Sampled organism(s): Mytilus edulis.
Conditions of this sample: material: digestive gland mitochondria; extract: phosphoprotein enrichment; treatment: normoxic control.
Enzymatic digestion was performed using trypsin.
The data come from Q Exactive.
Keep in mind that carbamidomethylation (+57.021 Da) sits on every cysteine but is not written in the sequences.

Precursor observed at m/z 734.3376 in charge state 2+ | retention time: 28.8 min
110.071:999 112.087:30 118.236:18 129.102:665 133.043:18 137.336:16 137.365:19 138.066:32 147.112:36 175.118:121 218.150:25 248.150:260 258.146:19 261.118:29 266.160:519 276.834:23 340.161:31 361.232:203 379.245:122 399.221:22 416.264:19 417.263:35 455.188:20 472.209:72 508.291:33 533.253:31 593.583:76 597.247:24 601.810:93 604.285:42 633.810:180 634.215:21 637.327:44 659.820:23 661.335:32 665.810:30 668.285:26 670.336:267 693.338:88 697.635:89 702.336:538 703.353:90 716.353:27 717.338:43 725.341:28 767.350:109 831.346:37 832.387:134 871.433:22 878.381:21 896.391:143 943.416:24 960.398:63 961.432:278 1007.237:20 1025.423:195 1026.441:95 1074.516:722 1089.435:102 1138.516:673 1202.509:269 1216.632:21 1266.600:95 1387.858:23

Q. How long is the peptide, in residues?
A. 11 amino acid residues.

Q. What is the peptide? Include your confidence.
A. HKLEEYAQM[Oxidation]M[Oxidation]R 99%

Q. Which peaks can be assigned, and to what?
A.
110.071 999 imm H
112.087 30 imm R-NH3
118.236 18 n/a
129.102 665 n/a
133.043 18 n/a
137.336 16 n/a
137.365 19 n/a
138.066 32 n/a
147.112 36 n/a
175.118 121 y1+
218.150 25 n/a
248.150 260 b2-H2O+
258.146 19 n/a
261.118 29 n/a
266.160 519 b2+
276.834 23 n/a
340.161 31 n/a
361.232 203 b3-H2O+
379.245 122 b3+
399.221 22 n/a
416.264 19 n/a
417.263 35 n/a
455.188 20 n/a
472.209 72 n/a
508.291 33 b4+
533.253 31 y4-CH4SO+
593.583 76 n/a
597.247 24 y4+
601.810 93 n/a
604.285 42 y5-CH4SO+
633.810 180 y10-CH4SO++
634.215 21 n/a
637.327 44 b5+
659.820 23 n/a
661.335 32 n/a
665.810 30 y10++
668.285 26 y5+
670.336 267 n/a
693.338 88 n/a
697.635 89 n/a
702.336 538 p-CH4SO++
703.353 90 n/a
716.353 27 n/a
717.338 43 n/a
725.341 28 p-H2O++
767.350 109 y6-CH4SO+
831.346 37 y6+
832.387 134 n/a
871.433 22 b7+
878.381 21 n/a
896.391 143 y7-CH4SO+
943.416 24 n/a
960.398 63 y7+
961.432 278 n/a
1007.237 20 n/a
1025.423 195 n/a
1026.441 95 n/a
1074.516 722 n/a
1089.435 102 y8+
1138.516 673 y9-CH4SO+
1202.509 269 y9+
1216.632 21 n/a
1266.600 95 n/a
1387.858 23 n/a

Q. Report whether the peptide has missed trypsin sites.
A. Uncut after K2; total 1.

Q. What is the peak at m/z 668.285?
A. The ion y5+ accounts for m/z 668.285: the last 5 residues (AQMMR), charge 1+.

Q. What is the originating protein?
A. UspA domain-containing protein (MEDL_14608, A0A8S3QYF4), residues 82 to 92.